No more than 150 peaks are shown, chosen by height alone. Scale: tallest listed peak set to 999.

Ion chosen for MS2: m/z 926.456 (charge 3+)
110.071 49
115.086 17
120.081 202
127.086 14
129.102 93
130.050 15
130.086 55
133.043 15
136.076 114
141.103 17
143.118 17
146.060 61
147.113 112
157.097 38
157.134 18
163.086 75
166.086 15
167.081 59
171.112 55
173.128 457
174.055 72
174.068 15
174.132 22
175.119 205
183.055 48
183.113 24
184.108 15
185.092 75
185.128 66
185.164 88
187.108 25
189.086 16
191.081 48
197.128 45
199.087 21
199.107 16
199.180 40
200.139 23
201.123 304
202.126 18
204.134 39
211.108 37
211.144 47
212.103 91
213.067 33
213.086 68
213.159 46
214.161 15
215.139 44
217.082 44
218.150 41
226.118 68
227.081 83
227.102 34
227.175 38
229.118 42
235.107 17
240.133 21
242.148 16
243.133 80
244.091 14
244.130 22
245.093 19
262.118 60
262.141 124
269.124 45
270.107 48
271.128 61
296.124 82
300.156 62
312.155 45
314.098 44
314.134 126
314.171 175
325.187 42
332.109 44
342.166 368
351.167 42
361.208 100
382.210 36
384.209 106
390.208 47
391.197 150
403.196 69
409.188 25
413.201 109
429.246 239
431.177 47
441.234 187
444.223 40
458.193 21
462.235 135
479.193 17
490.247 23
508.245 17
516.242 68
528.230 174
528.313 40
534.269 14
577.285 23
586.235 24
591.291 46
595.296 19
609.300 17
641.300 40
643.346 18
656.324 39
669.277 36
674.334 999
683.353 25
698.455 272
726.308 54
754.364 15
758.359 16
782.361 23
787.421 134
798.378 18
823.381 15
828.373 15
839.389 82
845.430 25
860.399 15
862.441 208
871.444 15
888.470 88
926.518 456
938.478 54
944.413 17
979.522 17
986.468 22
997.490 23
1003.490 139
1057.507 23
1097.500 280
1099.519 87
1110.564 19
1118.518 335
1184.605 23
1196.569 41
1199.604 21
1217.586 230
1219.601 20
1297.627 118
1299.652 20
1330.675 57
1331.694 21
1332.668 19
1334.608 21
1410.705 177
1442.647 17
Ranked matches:
#1 SIW(kyn)AFGPDSTGPNILVDDTLPSEVDK, probability 90%
Modified residues: oxidation to kynurenine on W3 | Formula: C123H189N29O44 | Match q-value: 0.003 | Precursor neutral mass: 2776.346 Da
Annotation: immonium F (120.081) | y1-H2O (129.102) | y1-NH3 (130.086) | y1 (147.113) | a2 (173.128) | a2 13C (174.132) | b2-H2O (183.113) | b2 (201.123) | b2 13C (202.126) | y2-H2O (244.130) | y2 (262.141) | int GPN (269.124) | int GPD (270.107) | int PSE-H2O (296.124) | int DDT-H2O (314.098) | int PSE (314.134) | int PNI (325.187) | int DDT (332.109) | y3 (361.208) | int GPNI (382.210) | b3 (391.197) | int W(kyn)AF (409.188) | int PSEV (413.201) | int VDDT (431.177) | b4-H2O (444.223) | b4 (462.235) | y4 (490.247) | int PSEVD (528.230) | y5 (577.285) | b5-H2O (591.291) | b5 (609.300) | y6-H2O (656.324) | y6 (674.334) | y7 (787.421) | b8-H2O (860.399) | y8-NH3 (871.444) | y8 (888.470) | y9-NH3 (986.468) | y9 (1003.490) | y10 (1118.518) | y11 (1217.586) | y12 (1330.675) | b13 (1334.608)

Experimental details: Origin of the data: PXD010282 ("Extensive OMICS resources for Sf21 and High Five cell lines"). The study's record names Spodoptera frugiperda and Trichoplusia ni. The sample: strain: Sf21; material: cells; extract: tryptic peptides, high pH reversed-phase prefractionated; method: MaxQuant Andromeda peak list, HCD FTMS. Digestion protease: trypsin. The peak lists were processed by MaxQuant, which moves fragments of known charge to their 1+ m/z.